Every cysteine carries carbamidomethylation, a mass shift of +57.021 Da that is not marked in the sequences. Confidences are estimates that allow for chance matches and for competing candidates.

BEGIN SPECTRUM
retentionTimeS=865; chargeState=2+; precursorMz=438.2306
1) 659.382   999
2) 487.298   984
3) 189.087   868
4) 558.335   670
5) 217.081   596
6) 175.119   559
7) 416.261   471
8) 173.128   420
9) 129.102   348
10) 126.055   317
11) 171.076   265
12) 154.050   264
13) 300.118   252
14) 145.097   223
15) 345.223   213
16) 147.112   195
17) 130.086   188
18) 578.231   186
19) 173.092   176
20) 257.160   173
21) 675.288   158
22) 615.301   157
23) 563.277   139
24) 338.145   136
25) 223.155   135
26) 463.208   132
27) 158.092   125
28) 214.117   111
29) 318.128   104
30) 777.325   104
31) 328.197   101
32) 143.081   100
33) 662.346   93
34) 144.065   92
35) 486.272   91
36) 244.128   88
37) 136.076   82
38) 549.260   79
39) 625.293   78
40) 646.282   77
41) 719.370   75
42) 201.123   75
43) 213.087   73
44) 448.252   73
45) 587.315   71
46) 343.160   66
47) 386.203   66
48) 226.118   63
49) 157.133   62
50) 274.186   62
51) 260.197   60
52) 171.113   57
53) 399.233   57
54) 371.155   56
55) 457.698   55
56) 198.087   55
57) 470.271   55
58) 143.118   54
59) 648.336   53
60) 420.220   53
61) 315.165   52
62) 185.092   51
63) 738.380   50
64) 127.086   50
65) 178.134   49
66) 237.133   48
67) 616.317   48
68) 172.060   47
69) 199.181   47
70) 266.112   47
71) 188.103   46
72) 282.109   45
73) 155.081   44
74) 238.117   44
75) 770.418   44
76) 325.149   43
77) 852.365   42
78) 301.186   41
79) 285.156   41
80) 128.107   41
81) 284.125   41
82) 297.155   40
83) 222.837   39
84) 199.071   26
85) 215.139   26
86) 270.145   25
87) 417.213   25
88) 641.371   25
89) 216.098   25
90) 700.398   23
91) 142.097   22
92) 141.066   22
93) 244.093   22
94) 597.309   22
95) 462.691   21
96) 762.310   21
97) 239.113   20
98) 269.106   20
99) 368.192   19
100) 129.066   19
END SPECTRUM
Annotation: 143.081 = int AA, 143.118 = int AV-CO, 145.097 = int TA-CO, 155.081 = int TA-H2O, 158.092 = y1-NH3, 171.113 = int AV, 173.092 = int TA, 175.119 = y1, 189.087 = a2, 199.071 = b2-H2O, 214.117 = int AAA, 217.081 = b2, 226.118 = int TAA-H2O, 244.128 = int TAA, 257.160 = y2-NH3, 274.186 = y2, 285.156 = int AAAA, 300.118 = b3-H2O, 315.165 = int TAAA, 318.128 = b3, 328.197 = y3-NH3, 345.223 = y3, 371.155 = b4-H2O, 386.203 = y8-NH3++, 399.233 = y4-NH3, 416.261 = y4, 470.271 = y5-NH3, 487.298 = y5, 558.335 = y6, 641.371 = y7-H2O, 659.382 = y7, 770.418 = y8-H2O
What it could be:
1. SETAAAAVR - very high, 99%
Elemental formula: C35H62N12O14
Calculated monoisotopic mass: 874.4508 Da
Backbone bonds with an ion: 7 of 8
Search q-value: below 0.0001
Organism: Mus musculus
Observed mass: 874.447 Da
Order not shown by the fragments: S1-E2

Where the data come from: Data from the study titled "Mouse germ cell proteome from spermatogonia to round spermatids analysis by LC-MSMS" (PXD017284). Sample source (organism): Mus musculus. The sample: material: male germ cells; time: round spermatids; fraction: fraction 1. Protease for the digest: trypsin. Precursors were fragmented using HCD; instrument: Q Exactive HF.